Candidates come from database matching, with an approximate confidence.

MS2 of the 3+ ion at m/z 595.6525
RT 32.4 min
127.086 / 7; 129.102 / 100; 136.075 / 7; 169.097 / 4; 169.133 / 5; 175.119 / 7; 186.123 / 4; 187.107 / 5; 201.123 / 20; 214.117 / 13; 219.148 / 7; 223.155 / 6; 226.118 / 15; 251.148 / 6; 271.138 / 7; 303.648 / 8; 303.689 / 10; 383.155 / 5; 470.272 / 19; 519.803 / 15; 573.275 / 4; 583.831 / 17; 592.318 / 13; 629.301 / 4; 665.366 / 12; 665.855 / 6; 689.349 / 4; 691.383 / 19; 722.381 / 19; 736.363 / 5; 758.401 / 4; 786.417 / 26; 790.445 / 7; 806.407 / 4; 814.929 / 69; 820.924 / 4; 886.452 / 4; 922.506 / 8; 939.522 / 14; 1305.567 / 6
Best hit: (cam)-VGGANYQVPVEVRPSR, 80%
Precursor neutral mass: 1783.936 Da
Labelled peaks:
* 175.119 = y(1)
* 939.522 = y(8)
* 470.272 = y(8)^2
* 519.803 = y(9)^2
* 583.831 = y(10)^2
* 665.366 = y(11)^2
* 722.381 = y(12)^2
* 786.417 = y(14)^2
* 814.929 = y(15)^2
* 214.117 = b(2)
* 271.138 = b(3)
* 922.506 = y(8)-17
* 806.407 = y(15)-17^2
* 129.102 = a(1)
* 186.123 = a(2)
* 136.075 = immonium Y

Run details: Source species: Burkholderia sp. H5.7(2011). Sample conditions: strain: SRS-46; genome: SAMN08567954; material: cells; treatment: untreated (no uranium); dose: 0 µM uranium; time: 1 day; medium: 4 M medium with 0.04% yeast extract. Enzyme: trypsin. Measurements were performed with Q Exactive as the instrument.